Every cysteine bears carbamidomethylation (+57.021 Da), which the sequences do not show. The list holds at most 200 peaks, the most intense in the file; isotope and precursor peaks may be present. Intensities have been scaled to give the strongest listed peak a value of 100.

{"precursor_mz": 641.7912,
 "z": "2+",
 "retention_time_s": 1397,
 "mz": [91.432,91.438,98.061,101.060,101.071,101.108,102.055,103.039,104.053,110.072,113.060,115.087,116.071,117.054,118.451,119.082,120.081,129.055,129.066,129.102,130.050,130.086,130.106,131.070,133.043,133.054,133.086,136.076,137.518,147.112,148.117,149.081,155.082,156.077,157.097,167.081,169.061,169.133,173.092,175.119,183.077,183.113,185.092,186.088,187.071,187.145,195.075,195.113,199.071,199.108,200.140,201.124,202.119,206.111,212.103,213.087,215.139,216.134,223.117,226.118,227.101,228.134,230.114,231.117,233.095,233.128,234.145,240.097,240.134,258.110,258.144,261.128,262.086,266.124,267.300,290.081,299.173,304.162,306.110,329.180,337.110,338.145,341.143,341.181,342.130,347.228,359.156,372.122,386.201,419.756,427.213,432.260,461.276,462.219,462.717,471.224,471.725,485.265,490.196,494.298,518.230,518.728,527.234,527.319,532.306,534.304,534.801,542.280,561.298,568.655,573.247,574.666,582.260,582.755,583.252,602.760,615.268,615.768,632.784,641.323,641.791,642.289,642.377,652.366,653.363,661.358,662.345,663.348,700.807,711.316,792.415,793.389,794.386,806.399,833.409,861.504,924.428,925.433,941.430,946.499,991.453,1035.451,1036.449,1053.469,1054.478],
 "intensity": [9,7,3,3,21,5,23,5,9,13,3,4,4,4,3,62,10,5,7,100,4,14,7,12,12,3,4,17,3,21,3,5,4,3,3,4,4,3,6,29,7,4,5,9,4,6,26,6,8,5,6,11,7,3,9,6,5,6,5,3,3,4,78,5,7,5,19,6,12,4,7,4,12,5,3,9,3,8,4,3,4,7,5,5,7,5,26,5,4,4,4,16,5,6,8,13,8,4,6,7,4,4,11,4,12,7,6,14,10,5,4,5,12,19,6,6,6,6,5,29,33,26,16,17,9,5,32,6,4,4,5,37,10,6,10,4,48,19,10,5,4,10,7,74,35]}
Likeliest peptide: TQEMMTEKER 0.99
Theoretical neutral mass: 1281.5693 Da | Precursor error: -1.1 ppm | Intensity explained: 43% | Protein: Kinectin (Ktn1, Q61595) | Protein positions: 362-371 | Observed mass: 1281.568 Da
Assignments:
230.114: b2
1053.469: y8
924.428: y7
793.389: y6
1054.478: y8 isotope
641.791: p^2+
662.345: y5
175.119: y1
359.156: b3
642.289: p^2+ isotope
102.055: imm E
101.071: imm Q
925.433: y7 isotope
582.755: y9-NH3^2+
432.260: y3
582.260: y9-H2O^2+
527.234: y8^2+
561.298: y4
1035.451: y8-H2O
794.386: y6 isotope
212.103: b2-H2O
104.053: imm M
304.162: y2
462.717: y7^2+
342.130: b3-NH3
202.119: a2
1036.449: y8-H2O isotope
490.196: b4
583.252: y9-NH3^2+ isotope
213.087: b2-NH3
663.348: y5 isotope
632.784: p-H2O^2+
341.143: b3-H2O
101.108: imm K
231.117: b2 isotope
518.230: y8-H2O^2+
518.728: y8-H2O^2+ isotope

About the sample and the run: Species: Mus musculus. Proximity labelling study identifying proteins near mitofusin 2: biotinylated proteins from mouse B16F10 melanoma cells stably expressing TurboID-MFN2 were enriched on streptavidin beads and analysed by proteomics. Sample details: strain: B16F10; material: cells; genotype: stable expression of TurboID-MFN2; extract: streptavidin pull-down of biotinylated proteins. Enzyme used for proteolysis: trypsin. These are HCD spectra acquired on Q Exactive.